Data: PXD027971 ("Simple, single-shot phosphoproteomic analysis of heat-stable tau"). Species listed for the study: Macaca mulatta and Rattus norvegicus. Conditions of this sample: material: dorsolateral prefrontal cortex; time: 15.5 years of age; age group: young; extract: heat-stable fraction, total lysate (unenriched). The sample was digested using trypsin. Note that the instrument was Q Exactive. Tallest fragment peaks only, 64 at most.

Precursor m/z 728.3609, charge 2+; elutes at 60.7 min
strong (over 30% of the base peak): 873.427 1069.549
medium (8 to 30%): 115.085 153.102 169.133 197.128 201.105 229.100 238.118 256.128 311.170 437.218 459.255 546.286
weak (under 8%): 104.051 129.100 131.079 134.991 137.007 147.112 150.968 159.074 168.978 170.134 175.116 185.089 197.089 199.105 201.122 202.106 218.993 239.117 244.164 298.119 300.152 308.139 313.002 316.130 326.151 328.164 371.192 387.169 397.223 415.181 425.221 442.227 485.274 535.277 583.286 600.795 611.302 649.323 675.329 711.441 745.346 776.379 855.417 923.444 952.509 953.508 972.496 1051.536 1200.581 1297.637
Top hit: ASPMPVPTESPSQK 0.99
Mods: none; Monoisotopic mass: 1454.7075 Da; Precursor error: -0.2 ppm; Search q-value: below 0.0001; Neutral mass: 1454.707 Da; Residues the ladder does not order: A1-S2, P11-Q13
Marked peaks:
873.427  y(8)
1069.549  y(10)
201.105  internal PM-CO
238.118  b(3)-H2O
169.133  internal PV-CO
229.100  internal PM
437.218  y(8)++
459.255  y(4)
197.128  internal PV
256.128  b(3)
546.286  y(5)
972.496  y(9)
425.221  internal PMPV
129.100  y(1)-H2O
855.417  y(8)-H2O
1200.581  y(11)
326.151  internal PMP
535.277  y(10)++
387.169  b(4)
675.329  y(6)
776.379  y(7)
147.112  y(1)
415.181  internal PTES
1297.637  y(12)
611.302  internal PVPTES
1051.536  y(10)-H2O
600.795  y(11)++
316.130  internal SPM
104.051  immonium M
583.286  b(6)
131.079  a(2)
185.089  internal SP
298.119  internal SPM-H2O
159.074  b(2)
170.134  internal PV-CO isotope
442.227  y(4)-NH3
649.323  y(12)++
199.105  internal PT